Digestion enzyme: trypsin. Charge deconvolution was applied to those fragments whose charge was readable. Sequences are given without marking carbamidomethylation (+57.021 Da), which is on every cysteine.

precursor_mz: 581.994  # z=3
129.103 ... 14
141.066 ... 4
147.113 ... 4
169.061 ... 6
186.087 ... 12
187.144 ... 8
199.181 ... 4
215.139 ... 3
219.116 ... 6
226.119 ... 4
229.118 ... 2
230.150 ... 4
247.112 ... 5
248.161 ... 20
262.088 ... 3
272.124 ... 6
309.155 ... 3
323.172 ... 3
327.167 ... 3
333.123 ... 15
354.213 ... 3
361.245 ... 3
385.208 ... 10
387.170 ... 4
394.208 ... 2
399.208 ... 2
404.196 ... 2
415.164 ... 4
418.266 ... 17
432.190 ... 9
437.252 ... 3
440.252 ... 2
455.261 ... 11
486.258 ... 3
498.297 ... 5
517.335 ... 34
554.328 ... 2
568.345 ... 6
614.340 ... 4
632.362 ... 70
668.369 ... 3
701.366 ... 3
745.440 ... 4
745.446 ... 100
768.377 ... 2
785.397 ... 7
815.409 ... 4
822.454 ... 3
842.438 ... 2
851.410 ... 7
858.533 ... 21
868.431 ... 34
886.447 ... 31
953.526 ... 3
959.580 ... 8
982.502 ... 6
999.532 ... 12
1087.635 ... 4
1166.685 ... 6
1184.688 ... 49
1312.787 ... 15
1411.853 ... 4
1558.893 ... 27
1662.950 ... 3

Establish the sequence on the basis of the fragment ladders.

For the precursor at m/z 581.994 in charge state 3+, the neutral mass is 1742.960 Da.

y ions: C-terminus first, starting mass water plus a proton (19.018):
y1 147.113: +128.095 = K
y2 248.161: +101.048 = T
y3 361.245: +113.084 = L/I
y4 418.266: +57.021 = G
y5 517.335: +99.069 = V
y6 632.362: +115.027 = D
y7 745.446: +113.084 = L/I
y8 858.533: +113.087 = L/I
y9 959.580: +101.047 = T
y? 1087.635: +128.055 = possibly Q, or A + G
y? 1184.688: +97.053 = P
y? 1312.787: +128.099 = K
y? 1411.853: +99.066 = V
y? 1558.893: +147.040 = M(+15.99)
Subtract the last y ion from the whole peptide (MH+): 185.07 = possibly A + N, or G + Q

b ions: N-terminus first, starting mass one proton (1.007):
b2 186.087: +185.080 = possibly A + N, or G + Q
b3 333.123: +147.036 = M(+15.99)
b4 432.190: +99.067 = V
b? 785.397: +353.207 = a gap, not read here
b? 886.447: +101.050 = T
b? 999.532: +113.085 = L/I

These steps get as far as [185.080 Da]M[Oxidation]VKP[128.055 Da]TLLDVGLTK, leaving the gaps open. L = Leu or Ile.

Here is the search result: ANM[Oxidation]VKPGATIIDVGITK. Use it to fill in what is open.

185.080 Da is AN, whose residues add up to 185.080.
128.055 Da is GA, whose residues add up to 128.059.
The peptide's calculated mass is 1742.960 Da.

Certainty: 99%
Ion assignments:
  129.103 y1-H2O+
  147.113 y1+
  169.061 b2-NH3+
  186.087 b2+
  187.144 int. TI-CO
  215.139 int. TI
  219.116 int. M[Oxidation]V-CO
  226.119 int. PGA
  229.118 int. ID
  230.150 y2-H2O+
  247.112 int. M[Oxidation]V
  248.161 y2+
  262.088 int. NM[Oxidation]
  272.124 int. DVG
  327.167 int. PGAT
  333.123 b3+
  354.213 int. KPGA
  361.245 y3+
  385.208 int. IDVG
  404.196 a4+
  415.164 b4-NH3+
  418.266 y4+
  432.190 b4+
  440.252 int. PGATI
  517.335 y5+
  632.362 y6+
  745.446 y7+
  768.377 b8-NH3+
  785.397 b8+
  858.533 y8+
  868.431 b9-H2O+
  886.447 b9+
  959.580 y9+
  982.502 b10-NH3+
  999.532 b10+
  1087.635 y11+
  1166.685 y12-H2O+
  1184.688 y12+
  1312.787 y13+
  1411.853 y14+
  1558.893 y15+